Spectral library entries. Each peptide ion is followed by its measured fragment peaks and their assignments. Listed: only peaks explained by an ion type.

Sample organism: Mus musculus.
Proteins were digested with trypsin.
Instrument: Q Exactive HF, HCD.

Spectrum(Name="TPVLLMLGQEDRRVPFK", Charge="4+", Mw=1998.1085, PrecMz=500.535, mass=[672.872, 616.330, 738.392, 794.935, 169.133, 199.180, 851.476, 104.053, 197.128, 475.271, 171.112, 185.165, 120.081, 310.213, 268.172, 199.108, 227.176, 411.261, 147.113, 607.820, 475.525, 298.176, 423.296, 129.102, 213.160, 401.757, 130.087, 294.180, 901.006, 729.881, 393.245, 459.267, 607.323, 506.333, 280.165, 786.424, 729.392], h=[100, 94, 84, 65, 54, 39, 34, 30, 30, 28, 27, 26, 25, 23, 22, 20, 19, 19, 18, 17, 17, 16, 16, 15, 14, 13, 11, 9, 8, 8, 8, 7, 7, 7, 7, 6, 6], ann=["y11 2+", "y10 2+", "y12 2+", "y13 2+", "int PV-CO", "int LL-CO", "y14 2+", "imm. M", "int PV", "y16 4+", "a2", "int VL-CO", "imm. F", "int PVL", "y6 3+", "b2", "int LL", "b4", "y1", "y10-NH3 2+", "y16 4+ isotope", "b3", "int PVLL", "y1-H2O", "int VL", "y6 2+", "y1-NH3", "y2", "y15 2+", "y12-NH3 2+", "b4-H2O", "y7 2+", "y10-H2O 2+", "b5-H2O", "b3-H2O", "y13-NH3 2+", "y12-H2O 2+"])
Certainty: 99%

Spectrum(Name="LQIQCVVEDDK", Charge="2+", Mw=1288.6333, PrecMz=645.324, mass=[242.150, 1048.496, 807.354, 225.123, 935.413, 605.276, 506.208, 918.388, 262.139, 147.112, 129.102, 377.166, 579.776, 704.344, 214.155, 345.159, 130.086, 444.227, 917.402, 1159.532, 355.235, 488.194, 331.144, 101.071, 229.119], h=[100, 57, 35, 25, 22, 20, 19, 19, 17, 15, 12, 11, 9, 9, 9, 8, 8, 7, 7, 7, 6, 6, 5, 3, 3], ann=["b2", "y9", "y7", "b2-NH3", "y8", "y5", "y4", "y8-NH3", "y2", "y1", "y1-H2O", "y3", "y10-H2O 2+", "y6", "a2", "int IQC", "y1-NH3", "int IQCV", "y8-H2O", "y10-NH3", "b3", "y4-H2O", "int QCV", "imm. Q", "int VE"])
Certainty: 99%

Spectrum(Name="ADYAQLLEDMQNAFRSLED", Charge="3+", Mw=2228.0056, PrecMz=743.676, mass=[136.076, 245.077, 951.452, 766.372, 134.045, 350.134, 837.409, 662.313, 619.304, 104.053, 421.171, 549.229, 363.166, 1079.506, 101.071, 1062.480, 200.103, 243.134, 263.087, 358.161, 775.397, 102.055, 1192.544, 187.071, 1019.466, 313.187, 215.139, 645.293, 227.175, 199.180, 531.256, 235.107, 934.433, 1325.575, 242.150, 1210.555, 120.081, 403.162, 219.079, 116.035, 478.196, 471.247, 933.439, 748.359, 159.077, 247.074, 260.106, 644.308, 214.155], h=[100, 96, 74, 73, 62, 59, 43, 38, 32, 32, 30, 28, 26, 23, 22, 22, 18, 18, 17, 17, 15, 15, 13, 13, 13, 13, 12, 11, 11, 10, 10, 10, 9, 9, 9, 8, 8, 8, 8, 8, 8, 8, 8, 8, 7, 7, 7, 7, 7], ann=["imm. Y", "y2-H2O", "y8", "y6", "y1", "b3", "y7", "b6", "y5", "imm. M", "b4", "b5", "int YAQ", "y9", "imm. Q", "y9-NH3", "int AQ", "int LE", "y2", "y3-H2O", "b7", "imm. E", "y10-H2O", "b2", "b9", "int AQL", "int LE-CO", "b6-NH3", "int LL", "int LL-CO", "y9-H2O 2+", "int YA", "y8-NH3", "y11", "int QL", "y10", "imm. F", "b4-H2O", "int DM-CO", "y1-H2O", "int DYAQ", "int LLED", "y8-H2O", "y6-H2O", "a2", "int DM", "int MQ", "b6-H2O", "int QL-CO"])
Certainty: 99%

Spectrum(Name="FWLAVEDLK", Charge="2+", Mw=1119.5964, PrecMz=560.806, mass=[787.455, 120.081, 306.159, 334.154, 674.371, 260.196, 129.102, 147.113, 504.267, 375.223, 603.331, 159.092, 201.123, 344.144, 415.183, 130.086, 185.129, 973.531, 157.133, 171.113, 102.055, 447.237, 500.269, 245.077, 486.258, 143.118, 769.437, 229.119, 300.155], h=[100, 94, 75, 69, 58, 31, 25, 23, 20, 20, 19, 18, 15, 13, 13, 12, 11, 10, 10, 10, 8, 8, 7, 6, 6, 6, 6, 5, 5], ann=["y7", "imm. F", "a2", "b2", "y6", "y2", "y1-H2O", "y1", "y4", "y3", "y5", "imm. W", "int VE-CO", "int VED", "int AVED", "y1-NH3", "int LA", "y8", "int LA-CO", "int AV", "imm. E", "b3", "b4-H2O", "int ED", "y4-H2O", "int AV-CO", "y7-H2O", "int VE", "int AVE"])
Certainty: 99%